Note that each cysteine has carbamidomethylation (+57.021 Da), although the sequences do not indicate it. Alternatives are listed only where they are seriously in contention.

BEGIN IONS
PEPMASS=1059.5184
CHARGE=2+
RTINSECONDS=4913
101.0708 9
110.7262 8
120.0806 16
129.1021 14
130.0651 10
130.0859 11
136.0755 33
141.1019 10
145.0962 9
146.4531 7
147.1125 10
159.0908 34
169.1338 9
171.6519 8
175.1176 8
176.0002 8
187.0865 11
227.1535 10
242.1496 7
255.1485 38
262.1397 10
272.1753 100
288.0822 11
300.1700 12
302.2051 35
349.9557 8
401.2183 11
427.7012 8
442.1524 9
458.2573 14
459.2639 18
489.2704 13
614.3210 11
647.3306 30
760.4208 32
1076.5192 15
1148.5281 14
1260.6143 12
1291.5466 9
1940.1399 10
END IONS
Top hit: WITAGDDVLASNDLGTNLDK
Est. probability: 90%
PTMs: none | Formula: C91H144N24O34 | Calculated mass: 2117.0277 Da | Cleavages seen: 8 of 19 | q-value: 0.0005 | Order taken from the database: W1-I2, A4-A10, S11-D13, G15-T16, N17-L18
Annotated peaks: y1 147.11; y2 262.14; y4 489.27; y6 647.33; y7 760.42; y10 1076.52; b2 300.17; b3 401.22; y1-H2O 129.10; y1-NH3 130.09; a2 272.18; int GDD 288.08; Imm-W 159.09

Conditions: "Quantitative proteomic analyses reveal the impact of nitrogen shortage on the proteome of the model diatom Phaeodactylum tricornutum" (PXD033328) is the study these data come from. The analysed material came from Phaeodactylum tricornutum. Sample conditions: strain: Pt1 CCMP2561; material: cells; time: 7 days. Cleaved with trypsin. Data were collected with HCD fragmentation on Q Exactive HF.